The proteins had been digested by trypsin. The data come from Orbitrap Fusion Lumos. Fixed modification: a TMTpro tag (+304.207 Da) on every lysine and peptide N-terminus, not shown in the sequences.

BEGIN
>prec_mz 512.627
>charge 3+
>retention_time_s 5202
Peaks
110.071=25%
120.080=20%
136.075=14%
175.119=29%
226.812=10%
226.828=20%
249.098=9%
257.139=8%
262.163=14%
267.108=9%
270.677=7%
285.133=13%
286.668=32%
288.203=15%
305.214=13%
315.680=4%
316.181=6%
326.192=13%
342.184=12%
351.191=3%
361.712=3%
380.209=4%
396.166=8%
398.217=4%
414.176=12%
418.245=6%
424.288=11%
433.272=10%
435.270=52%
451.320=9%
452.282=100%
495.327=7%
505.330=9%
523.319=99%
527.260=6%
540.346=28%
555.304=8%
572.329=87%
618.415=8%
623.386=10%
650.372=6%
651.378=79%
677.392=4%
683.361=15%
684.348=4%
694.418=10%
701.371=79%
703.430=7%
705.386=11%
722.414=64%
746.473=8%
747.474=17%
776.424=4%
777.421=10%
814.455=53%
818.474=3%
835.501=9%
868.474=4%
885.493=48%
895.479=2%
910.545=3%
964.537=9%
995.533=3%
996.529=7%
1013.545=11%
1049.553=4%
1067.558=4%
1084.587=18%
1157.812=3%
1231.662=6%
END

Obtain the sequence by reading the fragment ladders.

For precursor m/z 512.627 and charge 3+: neutral mass 1534.859 Da.

y series, read from the C-terminus, starting from water plus a proton (19.018):
y1 175.119: +156.101 = R
y2 288.203: +113.084 = L/I
y3 435.270: +147.067 = F
y4 572.329: +137.059 = H
y5 701.371: +129.042 = E
y6 814.455: +113.084 = L/I
y7 885.493: +71.038 = A
y8 1013.545: +128.052 = Q
y9 1084.587: +71.042 = A
Interval from the last y ion to the full peptide (MH+): 451.28 = F with the terminal +304.21

We read the b series from the N-terminus, starting from a proton (1.007):
b1 452.282: +451.275 = F with the terminal +304.21
b2 523.319: +71.037 = A
b3 651.378: +128.059 = Q
b4 722.414: +71.036 = A
b5 835.501: +113.087 = L/I
b6 964.537: +129.036 = E

The sequence assigned to this spectrum is FAQALEHFLR, and its computed mass is 1534.858 Da. These steps cannot tell L from I.

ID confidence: confident
Assignments: b(1) at 452.282, b(2) at 523.319, y(4) at 572.329, y(5) at 701.371, b(3) at 651.378, b(4) at 722.414, y(6) at 814.455, y(3) at 435.270, y(7) at 885.493, y(4)^2 at 286.668, y(1) at 175.119, imm H at 110.071, imm F at 120.080, y(9) at 1084.587, y(2) at 288.203, y(5)-18 at 683.361, tag ion at 305.214, internal HF at 285.133, internal EHF at 414.176, y(5)-18^2 at 342.184, a(1) at 424.288, y(8) at 1013.545, b(4)-17 at 705.386, a(4) at 694.418, a(3) at 623.386, b(6) at 964.537, internal EH at 267.108, b(5) at 835.501, internal EH-18 at 249.098, internal HF-28 at 257.139, internal EHF-18 at 396.166, y(4)-17 at 555.304, a(2) at 495.327, y(8)-17 at 996.529, y(3)-17 at 418.245, internal LEHF at 527.260, y(5)-17 at 684.348, y(7)-17 at 868.474, y(9)-17 at 1067.558, internal HFL at 398.217, y(5)^2 at 351.191, b(5)-17 at 818.474, y(8)-18 at 995.533